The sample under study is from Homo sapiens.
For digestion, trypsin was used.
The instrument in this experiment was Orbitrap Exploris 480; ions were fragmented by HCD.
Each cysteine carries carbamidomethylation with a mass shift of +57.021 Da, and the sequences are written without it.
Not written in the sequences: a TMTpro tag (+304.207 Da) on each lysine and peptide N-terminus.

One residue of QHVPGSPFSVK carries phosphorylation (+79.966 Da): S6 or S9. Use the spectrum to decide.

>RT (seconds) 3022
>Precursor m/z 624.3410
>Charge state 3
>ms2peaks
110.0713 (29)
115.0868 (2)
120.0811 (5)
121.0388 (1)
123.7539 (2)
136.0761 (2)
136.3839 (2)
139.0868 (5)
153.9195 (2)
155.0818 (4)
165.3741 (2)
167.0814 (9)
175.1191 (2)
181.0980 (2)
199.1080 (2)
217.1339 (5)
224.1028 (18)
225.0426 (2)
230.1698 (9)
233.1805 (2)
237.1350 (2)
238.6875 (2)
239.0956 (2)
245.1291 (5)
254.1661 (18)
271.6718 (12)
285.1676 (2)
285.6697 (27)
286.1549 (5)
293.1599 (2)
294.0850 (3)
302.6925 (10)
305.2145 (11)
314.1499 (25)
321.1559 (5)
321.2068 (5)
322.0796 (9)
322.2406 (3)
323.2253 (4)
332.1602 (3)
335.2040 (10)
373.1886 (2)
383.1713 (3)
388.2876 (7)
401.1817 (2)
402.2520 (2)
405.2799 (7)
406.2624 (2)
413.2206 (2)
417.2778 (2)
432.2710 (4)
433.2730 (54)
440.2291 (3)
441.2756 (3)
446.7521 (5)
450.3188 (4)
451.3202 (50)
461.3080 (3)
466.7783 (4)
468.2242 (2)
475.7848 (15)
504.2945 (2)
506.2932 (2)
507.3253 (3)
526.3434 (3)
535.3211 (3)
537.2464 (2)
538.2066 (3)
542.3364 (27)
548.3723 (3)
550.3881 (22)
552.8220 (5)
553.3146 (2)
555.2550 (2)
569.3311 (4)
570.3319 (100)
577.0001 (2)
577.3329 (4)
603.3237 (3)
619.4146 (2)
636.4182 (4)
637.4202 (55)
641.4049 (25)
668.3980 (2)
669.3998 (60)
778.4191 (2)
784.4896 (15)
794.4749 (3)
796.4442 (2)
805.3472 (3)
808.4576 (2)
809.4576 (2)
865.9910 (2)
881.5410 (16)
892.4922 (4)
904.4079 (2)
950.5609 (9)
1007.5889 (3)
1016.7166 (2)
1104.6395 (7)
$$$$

The modification must be on S6, not on S9, to fit y3 at 637.4202, y4 at 784.4896 and y5 at 881.5410. S6 bears the modification, and the peptide is QHVPGS[+79.9663]PFSVK.

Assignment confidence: 0.99
Interpreted peaks: y1 (451.3202), y2 (550.3881), y3 (637.4202), y4 (784.4896), y5 (881.5410), y5^2 (441.2756), b1 (433.2730), b2 (570.3319), b2^2 (285.6697), b3 (669.3998), b3^2 (335.2040), y3-H2O (619.4146), y5-H2O^2 (432.2710), y6-H3PO4 (950.5609), y6-H3PO4^2 (475.7848), y7-H3PO4 (1007.5889), y7-H3PO4^2 (504.2945), y8-H3PO4 (1104.6395), y8-H3PO4^2 (552.8220), b6-H3PO4 (892.4922), b6-H3PO4^2 (446.7521), a1 (405.2799), a2 (542.3364), a3 (641.4049), int. PG (155.0818), int. PF-CO (217.1339), int. HV (237.1350), int. PF (245.1291), int. PFS-H2O (314.1499), int. PGS[+79.9663] (322.0796), int. PFS (332.1602), imm. H (110.0713), imm. F (120.0811), whole tag (305.2145)